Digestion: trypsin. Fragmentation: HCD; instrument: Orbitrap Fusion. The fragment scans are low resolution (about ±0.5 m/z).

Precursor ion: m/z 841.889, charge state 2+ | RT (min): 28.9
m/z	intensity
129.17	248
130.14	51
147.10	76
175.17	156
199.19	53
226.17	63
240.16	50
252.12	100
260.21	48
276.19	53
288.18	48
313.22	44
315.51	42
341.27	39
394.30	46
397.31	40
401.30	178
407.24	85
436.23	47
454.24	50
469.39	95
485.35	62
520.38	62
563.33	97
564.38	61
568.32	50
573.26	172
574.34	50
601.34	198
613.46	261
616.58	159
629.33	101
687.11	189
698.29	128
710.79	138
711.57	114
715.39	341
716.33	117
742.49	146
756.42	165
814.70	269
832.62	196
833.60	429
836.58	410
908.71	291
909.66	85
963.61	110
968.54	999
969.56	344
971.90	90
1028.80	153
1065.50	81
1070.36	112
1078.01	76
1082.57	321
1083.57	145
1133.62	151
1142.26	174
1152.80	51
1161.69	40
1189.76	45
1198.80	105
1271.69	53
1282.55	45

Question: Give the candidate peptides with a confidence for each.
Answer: FDSNHNPEEPDIIR
Est. probability: 0.99

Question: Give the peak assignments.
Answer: y1 at 175.17 | y2 at 288.18 | y3 at 401.30 | a4 at 436.23 | a5 at 573.26 | b5 at 601.34 | y5 at 613.46 | b6-NH3 at 698.29 | b6 at 715.39 | b6 isotope at 716.33 | y6 at 742.49 | y8 at 968.54 | y8 isotope at 969.56 | y9-NH3 at 1065.50 | b9 at 1070.36 | y9 at 1082.57 | y9 isotope at 1083.57 | b11 at 1282.55